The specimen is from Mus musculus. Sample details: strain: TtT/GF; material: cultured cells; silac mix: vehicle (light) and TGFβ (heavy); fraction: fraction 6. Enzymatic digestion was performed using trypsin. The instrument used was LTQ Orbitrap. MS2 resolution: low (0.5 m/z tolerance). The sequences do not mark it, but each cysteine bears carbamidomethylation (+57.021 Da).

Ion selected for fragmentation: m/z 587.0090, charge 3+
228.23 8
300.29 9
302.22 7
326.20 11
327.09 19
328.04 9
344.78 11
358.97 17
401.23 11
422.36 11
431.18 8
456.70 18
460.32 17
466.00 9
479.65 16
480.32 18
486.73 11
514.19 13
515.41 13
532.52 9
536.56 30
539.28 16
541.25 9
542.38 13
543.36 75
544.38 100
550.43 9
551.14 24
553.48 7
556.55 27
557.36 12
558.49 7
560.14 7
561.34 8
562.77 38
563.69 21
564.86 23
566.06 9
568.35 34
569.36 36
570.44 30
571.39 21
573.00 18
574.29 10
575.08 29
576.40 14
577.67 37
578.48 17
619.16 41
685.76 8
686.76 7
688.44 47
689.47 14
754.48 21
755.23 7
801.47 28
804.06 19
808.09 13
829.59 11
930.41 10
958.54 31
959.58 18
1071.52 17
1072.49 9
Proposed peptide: VR(+6.02)EEVPLELVEAHVK(+6.02), 0.99
Modified residues: a heavy SILAC label on R2 and a heavy SILAC label on K15
Monoisotopic mass: 1758.0078 Da
Intensity explained: 31%
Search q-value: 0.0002
Measured neutral mass: 1758.005 Da
Order not fixed by the main ion series: V1-V5, V10-E11
Peak assignments: 344.78 -> y6^2+ | 358.97 -> b6^2+ | 401.23 -> y7^2+ | 460.32 -> y4 | 466.00 -> y8^2+ | 479.65 -> b8^2+ | 536.56 -> b9^2+ or b14^3+ | 619.16 -> b5 | 685.76 -> b12^2+ | 688.44 -> y6 | 689.47 -> y6 M+1 | 754.48 -> b13^2+ | 801.47 -> y7 | 804.06 -> b14^2+ | 829.59 -> b7 | 930.41 -> y8 | 958.54 -> b8 | 959.58 -> b8 M+1 | 1071.52 -> b9 | 1072.49 -> b9 M+1